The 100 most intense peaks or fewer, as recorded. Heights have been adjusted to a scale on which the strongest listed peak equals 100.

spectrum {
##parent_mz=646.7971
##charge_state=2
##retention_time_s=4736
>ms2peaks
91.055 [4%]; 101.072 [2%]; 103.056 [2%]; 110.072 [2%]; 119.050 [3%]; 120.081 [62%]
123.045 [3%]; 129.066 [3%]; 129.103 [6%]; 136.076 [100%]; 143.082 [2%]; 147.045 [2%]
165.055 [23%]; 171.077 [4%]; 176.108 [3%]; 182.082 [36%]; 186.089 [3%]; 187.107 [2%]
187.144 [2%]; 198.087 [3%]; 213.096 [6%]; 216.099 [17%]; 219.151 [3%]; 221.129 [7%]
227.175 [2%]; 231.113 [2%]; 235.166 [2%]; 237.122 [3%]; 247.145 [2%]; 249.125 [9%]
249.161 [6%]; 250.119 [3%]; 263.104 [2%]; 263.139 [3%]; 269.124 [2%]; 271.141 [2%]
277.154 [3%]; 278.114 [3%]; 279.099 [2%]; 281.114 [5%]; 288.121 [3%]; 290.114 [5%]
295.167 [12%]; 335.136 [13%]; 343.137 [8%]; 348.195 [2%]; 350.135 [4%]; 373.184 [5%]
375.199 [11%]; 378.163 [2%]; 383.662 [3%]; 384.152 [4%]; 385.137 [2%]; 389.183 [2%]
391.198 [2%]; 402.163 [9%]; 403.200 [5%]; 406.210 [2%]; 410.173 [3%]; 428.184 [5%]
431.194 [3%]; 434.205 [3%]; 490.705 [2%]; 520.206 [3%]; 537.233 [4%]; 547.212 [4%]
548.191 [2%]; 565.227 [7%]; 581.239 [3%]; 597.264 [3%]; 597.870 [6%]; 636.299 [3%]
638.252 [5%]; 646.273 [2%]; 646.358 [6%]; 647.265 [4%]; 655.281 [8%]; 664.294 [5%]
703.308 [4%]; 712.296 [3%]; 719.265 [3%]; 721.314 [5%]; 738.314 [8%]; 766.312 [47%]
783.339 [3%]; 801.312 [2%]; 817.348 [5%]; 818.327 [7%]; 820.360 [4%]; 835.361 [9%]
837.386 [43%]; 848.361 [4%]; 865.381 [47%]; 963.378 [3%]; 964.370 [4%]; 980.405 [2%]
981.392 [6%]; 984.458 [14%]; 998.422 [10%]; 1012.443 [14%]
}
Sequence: NTADYVGNYLY 99%
Mods: none
Monoisotopic mass: 1291.5721 Da
Precursor mass error: +5.8 ppm
Explained intensity: 37%
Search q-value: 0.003
Ions assigned: 182.082 [y1], 295.167 [y2], 216.099 [b2], 402.163 [b4], 565.227 [b5], 664.294 [b6], 721.314 [b7], 835.361 [b8], 998.422 [b9], 277.154 [y2-H2O], 198.087 [b2-H2O], 269.124 [b3-H2O], 384.152 [b4-H2O], 385.137 [b4-NH3], 547.212 [b5-H2O], 703.308 [b7-H2O], 817.348 [b8-H2O], 818.327 [b8-NH3], 980.405 [b9-H2O], 981.392 [b9-NH3], 537.233 [a5], 636.299 [a6], 271.141 [internal VGN], 288.121 [internal TAD], 335.136 [internal GNY], 350.135 [internal ADY], 391.198 [internal NYL], 434.205 [internal YVGN], 136.076 [imm. Y]

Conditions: The specimen is from Homo sapiens. Experimental condition: extract: MHC class I immunoprecipitated peptides. The peptides went into the measurement without being digested by a protease. Instrument used: orbitrap.